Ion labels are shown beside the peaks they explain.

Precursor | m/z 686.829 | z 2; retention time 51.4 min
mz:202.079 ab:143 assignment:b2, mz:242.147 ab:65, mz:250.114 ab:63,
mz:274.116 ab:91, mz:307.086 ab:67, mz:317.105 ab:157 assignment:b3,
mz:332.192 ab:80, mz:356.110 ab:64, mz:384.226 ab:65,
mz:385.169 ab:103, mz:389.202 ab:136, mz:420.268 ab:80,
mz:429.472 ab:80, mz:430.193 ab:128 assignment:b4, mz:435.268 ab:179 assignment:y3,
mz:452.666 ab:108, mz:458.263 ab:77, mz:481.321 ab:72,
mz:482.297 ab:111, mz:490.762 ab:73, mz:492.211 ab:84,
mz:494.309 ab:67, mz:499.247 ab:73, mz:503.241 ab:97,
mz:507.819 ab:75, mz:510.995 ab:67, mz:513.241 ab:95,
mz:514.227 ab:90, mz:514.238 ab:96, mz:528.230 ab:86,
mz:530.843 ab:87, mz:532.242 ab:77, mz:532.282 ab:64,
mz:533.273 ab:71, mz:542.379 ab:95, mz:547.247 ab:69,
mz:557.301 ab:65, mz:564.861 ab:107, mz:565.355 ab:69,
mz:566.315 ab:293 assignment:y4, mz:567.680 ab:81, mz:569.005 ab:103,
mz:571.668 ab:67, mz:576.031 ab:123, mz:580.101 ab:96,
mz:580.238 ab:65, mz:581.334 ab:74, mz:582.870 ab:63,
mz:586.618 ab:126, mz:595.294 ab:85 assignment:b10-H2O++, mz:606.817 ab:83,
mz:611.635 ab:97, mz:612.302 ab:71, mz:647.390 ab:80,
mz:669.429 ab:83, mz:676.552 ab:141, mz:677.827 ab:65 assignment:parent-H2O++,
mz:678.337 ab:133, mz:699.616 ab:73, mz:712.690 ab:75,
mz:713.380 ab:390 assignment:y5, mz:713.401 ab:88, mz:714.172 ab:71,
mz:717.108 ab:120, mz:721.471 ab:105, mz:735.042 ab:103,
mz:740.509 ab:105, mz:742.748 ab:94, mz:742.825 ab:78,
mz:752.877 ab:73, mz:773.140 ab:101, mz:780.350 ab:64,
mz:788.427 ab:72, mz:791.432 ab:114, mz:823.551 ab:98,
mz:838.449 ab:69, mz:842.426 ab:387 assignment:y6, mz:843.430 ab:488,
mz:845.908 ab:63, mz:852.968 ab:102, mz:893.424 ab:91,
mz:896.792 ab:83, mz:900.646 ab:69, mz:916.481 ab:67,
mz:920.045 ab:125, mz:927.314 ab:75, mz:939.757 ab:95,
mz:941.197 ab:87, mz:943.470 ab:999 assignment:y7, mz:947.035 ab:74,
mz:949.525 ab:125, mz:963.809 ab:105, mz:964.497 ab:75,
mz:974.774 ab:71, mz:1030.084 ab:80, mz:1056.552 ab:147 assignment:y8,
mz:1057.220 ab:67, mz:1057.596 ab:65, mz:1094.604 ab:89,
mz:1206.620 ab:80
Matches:
1) NSDLTEFMRLF, 99%
Elemental formula: C61H93N15O19S
Explained intensity: 27%
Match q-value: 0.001
Protein match: Tripeptidyl-peptidase 1 (Tpp1, O89023)
Taxon: Mus musculus
Stretches of unproven order: N1-S2, R9-F11

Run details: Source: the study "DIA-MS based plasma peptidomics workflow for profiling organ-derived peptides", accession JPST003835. Source species: Mus musculus. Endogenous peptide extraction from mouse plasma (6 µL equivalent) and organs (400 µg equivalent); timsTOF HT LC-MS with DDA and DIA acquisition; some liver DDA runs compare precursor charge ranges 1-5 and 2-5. Conditions of this sample: material: muscle; extract: endogenous peptide extract. The workflow contained no protease digestion step. Measurements were performed with timsTOF HT as the instrument.